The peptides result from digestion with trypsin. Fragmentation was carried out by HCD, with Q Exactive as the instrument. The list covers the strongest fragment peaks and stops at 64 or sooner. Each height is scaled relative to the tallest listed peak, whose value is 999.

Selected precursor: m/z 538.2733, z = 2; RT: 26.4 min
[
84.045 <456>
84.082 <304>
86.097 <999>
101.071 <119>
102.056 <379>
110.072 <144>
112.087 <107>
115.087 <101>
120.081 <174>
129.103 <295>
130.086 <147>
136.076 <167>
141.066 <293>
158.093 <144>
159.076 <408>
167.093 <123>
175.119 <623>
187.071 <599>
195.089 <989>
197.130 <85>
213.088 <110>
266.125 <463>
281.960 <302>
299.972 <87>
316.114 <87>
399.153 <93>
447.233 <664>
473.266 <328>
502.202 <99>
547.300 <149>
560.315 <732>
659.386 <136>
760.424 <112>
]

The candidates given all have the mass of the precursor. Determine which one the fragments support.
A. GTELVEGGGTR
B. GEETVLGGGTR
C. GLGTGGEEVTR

B. Ion types: b and y; matched: 3 for A, 7 for B and 1 for C.

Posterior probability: 0.99
Fragment annotation:
84.045  Imm-E-18
86.097  Imm-L/I
102.056  Imm-E
112.087  Imm-R-17
158.093  y1-17
159.076  a2
175.119  y1
187.071  b2
316.114  b3
399.153  b4-18
447.233  y5
560.315  y6
659.386  y7
760.424  y8